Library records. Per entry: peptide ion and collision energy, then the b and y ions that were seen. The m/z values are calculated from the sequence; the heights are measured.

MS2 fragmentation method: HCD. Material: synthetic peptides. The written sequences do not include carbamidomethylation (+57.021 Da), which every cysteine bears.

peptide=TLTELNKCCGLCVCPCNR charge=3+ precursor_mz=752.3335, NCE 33
'175.119': 12 <y1>;
'215.139': 43 <b2>;
'273.626': 10 <y4++>;
'289.162': 5 <y2>;
'316.187': 11 <b3>;
'353.642': 7 <y5++>;
'403.176': 2 <y6++>;
'445.229': 7 <b4>;
'449.193': 6 <y3>;
'483.191': 4 <y7++>;
'546.245': 100 <y4>;
'558.313': 2 <b5>;
'648.259': 1 <y10++>;
'672.356': 2 <b6>;
'706.276': 94 <y5>;
'792.322': 11 <y12++>;
'805.344': 55 <y6>;
'849.344': 12 <y13++>;
'905.886': 10 <y14++>;
'960.482': 2 <b8>;
'965.375': 65 <y7>;
'970.407': 5 <y15++>;
'1020.931': 30 <y16++>;
'1078.459': 10 <y8>;
'1120.513': 1 <b9>;
'1135.481': 17 <y9>;
'1177.534': 6 <b10>;
'1290.618': 4 <b11>;
'1295.511': 13 <y10>;
'1455.542': 13 <y11>

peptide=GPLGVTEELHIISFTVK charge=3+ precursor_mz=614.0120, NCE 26
'147.113': 3 <y1>;
'155.081': 34 <b2>;
'246.181': 2 <y2>;
'268.166': 13 <b3>;
'325.187': 6 <b4>;
'347.229': 2 <y3>;
'424.255': 9 <b5>;
'472.782': 4 <y8++>;
'517.269': 3 <b10++>;
'529.324': 4 <y9++>;
'581.329': 4 <y5>;
'593.845': 3 <y10++>;
'658.366': 6 <y11++>;
'694.413': 7 <y6>;
'708.890': 45 <y12++>;
'758.424': 17 <y13++>;
'786.935': 100 <y14++>;
'807.497': 5 <y7>;
'843.477': 46 <y15++>;
'944.556': 6 <y8>;
'1057.641': 1 <y9>;
'1186.683': 2 <y10>

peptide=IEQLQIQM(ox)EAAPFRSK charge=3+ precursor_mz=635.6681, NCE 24
'243.134': 42 <b2>;
'317.687': 8 <y5++>;
'371.193': 26 <b3>;
'453.246': 1 <y8++>;
'484.277': 7 <b4>;
'526.763': 5 <y9++>;
'590.793': 14 <y10++>;
'612.335': 6 <b5>;
'634.367': 24 <y5>;
'647.335': 27 <y11++>;
'705.404': 10 <y6>;
'711.364': 40 <y12++>;
'725.419': 5 <b6>;
'767.906': 51 <y13++>;
'776.441': 5 <y7>;
'831.935': 100 <y14++>;
'853.478': 2 <b7>;
'896.457': 46 <y15++>;
'905.484': 3 <y8>;
'1052.519': 3 <y9>;
'1180.578': 2 <y10>

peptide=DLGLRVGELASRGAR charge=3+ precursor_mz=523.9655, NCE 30
'175.119': 14 <y1>;
'229.118': 14 <b2>;
'286.140': 9 <b3>;
'303.178': 9 <y3>;
'365.720': 100 <y7++>;
'458.752': 14 <y9++>;
'508.286': 27 <y10++>;
'634.359': 14 <b12++>;
'662.870': 82 <b13++>;
'671.389': 5 <y13++>;
'698.389': 9 <b14++>;
'840.457': 27 <b8>

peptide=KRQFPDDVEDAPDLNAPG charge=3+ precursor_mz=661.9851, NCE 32
'173.092': 100 <y2>;
'244.129': 6 <y3>;
'444.222': 2 <b7++>;
'493.756': 1 <b8++>;
'558.278': 2 <b9++>;
'560.330': 2 <b4>;
'615.791': 5 <b10++>;
'651.310': 12 <b11++>;
'699.836': 2 <b12++>;
'757.350': 16 <b13++>;
'772.410': 2 <b6>;
'813.892': 6 <b14++>;
'870.913': 6 <b15++>;
'887.437': 3 <b7>;
'906.432': 5 <b16++>;
'1115.548': 1 <b9>;
'1230.575': 2 <b10>;
'1301.612': 3 <b11>

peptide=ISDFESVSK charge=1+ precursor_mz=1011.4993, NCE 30
'147.113': 13 <y1>;
'201.123': 6 <b2>;
'234.145': 48 <y2>;
'316.150': 45 <b3>;
'333.213': 31 <y3>;
'420.245': 100 <y4>;
'463.219': 19 <b4>;
'549.288': 35 <y5>;
'592.261': 27 <b5>;
'679.293': 20 <b6>;
'696.356': 52 <y6>;
'778.362': 9 <b7>;
'811.383': 17 <y7>;
'898.415': 19 <y8>

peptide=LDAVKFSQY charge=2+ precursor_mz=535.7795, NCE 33
'182.081': 50 <y1>;
'229.118': 100 <b2>;
'300.155': 43 <b3>;
'310.140': 7 <y2>;
'381.213': 3 <b7++>;
'397.172': 4 <y3>;
'399.224': 8 <b4>;
'527.319': 2 <b5>;
'544.240': 5 <y4>;
'672.335': 42 <y5>;
'674.387': 7 <b6>;
'761.419': 7 <b7>;
'771.404': 16 <y6>;
'842.441': 35 <y7>;
'889.478': 6 <b8>;
'957.468': 25 <y8>

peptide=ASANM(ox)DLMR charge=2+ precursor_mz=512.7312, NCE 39
'159.076': 63 <b2>;
'175.119': 78 <y1>;
'230.114': 1 <b3>;
'306.159': 53 <y2>;
'341.157': 4 <y5++>;
'344.156': 2 <b4>;
'398.178': 5 <y6++>;
'419.243': 100 <y3>;
'534.270': 83 <y4>;
'681.306': 35 <y5>;
'795.349': 30 <y6>;
'866.386': 12 <y7>;
'953.418': 2 <y8>

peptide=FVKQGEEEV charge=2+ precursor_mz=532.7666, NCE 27
'118.086': 20 <y1>;
'247.144': 24 <b2>;
'345.184': 1 <b6++>;
'375.239': 2 <b3>;
'376.171': 2 <y3>;
'409.706': 8 <b7++>;
'459.232': 1 <y8++>;
'474.227': 25 <b8++>;
'503.298': 5 <b4>;
'560.319': 2 <b5>;
'562.235': 1 <y5>;
'689.362': 8 <b6>;
'690.294': 5 <y6>;
'818.404': 100 <b7>;
'917.457': 9 <y8>;
'947.447': 25 <b8>